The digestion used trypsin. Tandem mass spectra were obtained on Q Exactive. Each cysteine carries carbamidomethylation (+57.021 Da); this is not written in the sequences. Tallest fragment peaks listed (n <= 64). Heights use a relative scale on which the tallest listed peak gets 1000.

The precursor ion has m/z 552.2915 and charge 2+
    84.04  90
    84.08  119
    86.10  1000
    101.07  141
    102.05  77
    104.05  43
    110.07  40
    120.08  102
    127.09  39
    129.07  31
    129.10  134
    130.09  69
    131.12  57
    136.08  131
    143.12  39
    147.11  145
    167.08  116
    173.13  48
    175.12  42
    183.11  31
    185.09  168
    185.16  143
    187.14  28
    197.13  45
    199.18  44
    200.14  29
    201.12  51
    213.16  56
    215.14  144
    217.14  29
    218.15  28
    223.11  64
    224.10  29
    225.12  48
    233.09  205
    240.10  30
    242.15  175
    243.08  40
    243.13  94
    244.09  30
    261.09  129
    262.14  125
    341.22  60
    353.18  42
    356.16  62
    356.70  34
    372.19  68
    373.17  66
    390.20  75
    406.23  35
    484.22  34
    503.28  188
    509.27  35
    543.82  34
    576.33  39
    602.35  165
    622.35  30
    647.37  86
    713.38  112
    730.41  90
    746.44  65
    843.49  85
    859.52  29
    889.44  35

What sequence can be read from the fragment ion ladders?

Converting the precursor at m/z 552.2915 (2+) to neutral mass gives 1102.568 Da.

y-ion ladder, read starting at the C-terminus, from H2O plus a proton (19.018):
y1 147.11: +128.09 = K
y2 262.14: +115.03 = D
y3 390.20: +128.06 = Q
y4 503.28: +113.08 = L/I
y5 602.35: +99.07 = V
y6 730.41: +128.06 = Q
y7 843.49: +113.08 = L/I
Intact peptide (MH+) less the final y ion: 260.09 = a gap that could be E + M

What the steps support is [gap 260.09]LQVLQDK; they leave the rest open. Leu and Ile weigh the same, so both are written L.

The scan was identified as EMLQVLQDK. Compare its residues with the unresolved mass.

- EM: calculated 260.083, observed 260.09
Whole peptide: calculated 1102.569 Da, measured 1102.568.

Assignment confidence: almost certain, 99%
Fragment assignments:
84.04  imm(E-18)
84.08  imm(K-17)
86.10  imm(L/I)
101.07  imm(Q)
102.05  a1
104.05  imm(M)
129.10  y1-18
130.09  y1-17
147.11  y1
185.16  internal VL-28
213.16  internal VL
233.09  a2
242.15  internal LQ
243.08  b2-18
244.09  internal QD
261.09  b2
262.14  y2
341.22  internal LQV
356.16  b3-18
356.70  y6-18^2
372.19  y3-18
373.17  y3-17
390.20  y3
484.22  b4-18
503.28  y4
602.35  y5
713.38  y6-17
730.41  y6
843.49  y7
Likely also present: ELIVAAVTASK (2+), giving b2 243.13, y4 406.23, y6 576.33, y7 647.37, y8 746.44, y9 859.52